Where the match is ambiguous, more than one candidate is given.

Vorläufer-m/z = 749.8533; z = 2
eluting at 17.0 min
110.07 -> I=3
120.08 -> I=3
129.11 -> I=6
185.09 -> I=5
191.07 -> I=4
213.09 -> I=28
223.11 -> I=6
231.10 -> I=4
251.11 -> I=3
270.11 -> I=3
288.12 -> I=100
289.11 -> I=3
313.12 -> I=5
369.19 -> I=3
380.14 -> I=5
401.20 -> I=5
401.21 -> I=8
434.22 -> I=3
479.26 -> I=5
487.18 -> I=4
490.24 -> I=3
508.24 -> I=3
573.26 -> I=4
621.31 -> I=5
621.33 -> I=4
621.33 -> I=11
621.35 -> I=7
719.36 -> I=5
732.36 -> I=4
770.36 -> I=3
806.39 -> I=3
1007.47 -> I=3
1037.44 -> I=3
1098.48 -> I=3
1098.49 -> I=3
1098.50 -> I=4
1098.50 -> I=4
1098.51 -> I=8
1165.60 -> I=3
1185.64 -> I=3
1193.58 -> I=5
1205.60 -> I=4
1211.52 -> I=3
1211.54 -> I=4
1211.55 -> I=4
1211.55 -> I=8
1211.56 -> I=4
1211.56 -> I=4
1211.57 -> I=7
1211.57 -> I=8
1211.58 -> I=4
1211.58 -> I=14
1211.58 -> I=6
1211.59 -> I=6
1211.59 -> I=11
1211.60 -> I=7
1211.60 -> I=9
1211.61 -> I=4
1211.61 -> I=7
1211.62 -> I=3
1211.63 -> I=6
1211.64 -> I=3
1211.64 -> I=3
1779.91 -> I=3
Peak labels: y(2) at 191.07 | y(3) at 288.12 | y(4) at 401.21 | y(9) at 1037.44 | b(7) at 719.36 | b(8) at 806.39 | b(10) at 1098.49 | b(11) at 1211.58 | y(3)-H2O at 270.11 | b(6)-H2O at 573.26 | b(11)-H2O at 1193.58 | internal SYE at 380.14 | internal EKSY at 508.24
Likeliest peptide: SSSSLEKSYELPDG - 90%
PTMs: none
Calculated mass: 1497.6835 Da
Share of listed intensity explained: 37%
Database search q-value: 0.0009
Neutral mass: 1497.692 Da
Order not shown by the fragments: S1-L5, E6-K7, Y9-E10, D13-G14

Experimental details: Organism: Homo sapiens. The sample: run type: fraction series; strain: IHW09100; material: HLA-homozygous B lymphoblastoid cells; medium: RPMI with 15% fetal bovine serum and sodium pyruvate; extract: HLA-DQ-bound peptides (SPVL3 antibody affinity eluate); fraction: RP-HPLC fraction 19. Peptides analyzed as is, no protease digest. The mass spectrometer was TripleTOF 5600.